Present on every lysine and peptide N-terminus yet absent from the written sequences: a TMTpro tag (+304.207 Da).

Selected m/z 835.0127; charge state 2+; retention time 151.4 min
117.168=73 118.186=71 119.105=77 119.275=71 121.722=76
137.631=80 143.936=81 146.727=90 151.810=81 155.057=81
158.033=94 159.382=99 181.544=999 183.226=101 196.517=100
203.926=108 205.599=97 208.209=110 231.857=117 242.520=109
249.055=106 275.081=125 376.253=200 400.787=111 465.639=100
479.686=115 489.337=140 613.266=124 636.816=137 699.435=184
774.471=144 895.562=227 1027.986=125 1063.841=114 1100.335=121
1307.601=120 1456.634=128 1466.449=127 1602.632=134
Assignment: AIVADPVTFK
Probability correct: 0.90
Theoretical neutral mass: 1668.0107 Da
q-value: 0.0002
Neutral mass: 1668.011 Da
Order not fixed by the main ion series: V3-D5, P6-V7, T8-K10
Fragment ions:
895.56: y5
376.25: b1
699.44: y3
774.47: b5
489.34: b2

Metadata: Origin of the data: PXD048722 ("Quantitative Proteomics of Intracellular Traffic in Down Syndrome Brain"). The specimen is from Mus musculus. Cleaved with trypsin. Spectrometer: Orbitrap Fusion.